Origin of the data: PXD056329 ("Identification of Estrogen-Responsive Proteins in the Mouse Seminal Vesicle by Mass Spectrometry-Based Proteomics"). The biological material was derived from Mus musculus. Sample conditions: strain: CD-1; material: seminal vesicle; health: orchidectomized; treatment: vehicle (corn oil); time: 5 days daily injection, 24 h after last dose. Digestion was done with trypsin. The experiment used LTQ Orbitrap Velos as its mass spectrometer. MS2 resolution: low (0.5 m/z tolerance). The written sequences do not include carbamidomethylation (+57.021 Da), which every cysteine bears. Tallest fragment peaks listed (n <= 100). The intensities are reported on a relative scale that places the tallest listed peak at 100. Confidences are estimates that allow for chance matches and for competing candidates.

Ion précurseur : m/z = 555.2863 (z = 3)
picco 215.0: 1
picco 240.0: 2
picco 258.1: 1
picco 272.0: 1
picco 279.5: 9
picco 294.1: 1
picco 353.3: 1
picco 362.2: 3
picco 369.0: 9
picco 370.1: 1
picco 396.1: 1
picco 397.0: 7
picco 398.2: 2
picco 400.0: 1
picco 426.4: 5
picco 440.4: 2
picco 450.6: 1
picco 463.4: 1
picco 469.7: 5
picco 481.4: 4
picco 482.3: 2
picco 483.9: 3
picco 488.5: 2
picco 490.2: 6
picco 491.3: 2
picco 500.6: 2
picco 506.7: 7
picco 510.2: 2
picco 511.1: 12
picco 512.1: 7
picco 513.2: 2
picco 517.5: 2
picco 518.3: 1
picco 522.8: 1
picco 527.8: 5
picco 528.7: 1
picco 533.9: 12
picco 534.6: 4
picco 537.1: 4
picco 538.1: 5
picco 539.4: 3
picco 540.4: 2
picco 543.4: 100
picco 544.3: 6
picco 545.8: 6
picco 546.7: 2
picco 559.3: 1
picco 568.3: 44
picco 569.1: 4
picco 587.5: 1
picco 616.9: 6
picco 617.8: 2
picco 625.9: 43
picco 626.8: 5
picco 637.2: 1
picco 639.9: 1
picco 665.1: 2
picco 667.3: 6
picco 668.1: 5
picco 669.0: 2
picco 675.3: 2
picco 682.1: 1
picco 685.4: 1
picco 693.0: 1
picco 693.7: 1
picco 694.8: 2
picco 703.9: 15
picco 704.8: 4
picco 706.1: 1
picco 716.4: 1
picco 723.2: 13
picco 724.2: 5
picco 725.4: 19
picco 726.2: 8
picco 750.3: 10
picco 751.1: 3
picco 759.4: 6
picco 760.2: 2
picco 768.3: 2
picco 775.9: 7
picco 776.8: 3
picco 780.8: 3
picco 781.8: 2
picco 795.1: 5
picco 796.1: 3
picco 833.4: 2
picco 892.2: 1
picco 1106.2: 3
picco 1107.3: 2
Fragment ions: 511.1 is y4, 723.2 is y6, 426.4 is y7^2+, 490.2 is y8^2+, 568.3 is y10^2+, 625.9 is y11^2+, 703.9 is y13^2+, 397.0 is b4-NH3, 750.3 is b14-H2O^2+, 724.2 is y6 isotope
Leading candidate: QEGVDGVQKPDVQHK [firm]
Chemical formula: C70H114N22O25
Theoretical neutral mass: 1662.8325 Da
Error: +2.7 ppm
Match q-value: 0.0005
Protein match: Alpha-1B-glycoprotein (A1bg, Q19LI2)
Position in protein: 166-180
Species: Mus musculus
Order not shown by the fragments: Q1-E2, G3-V4, G6-V7, P10-D11, V12-K15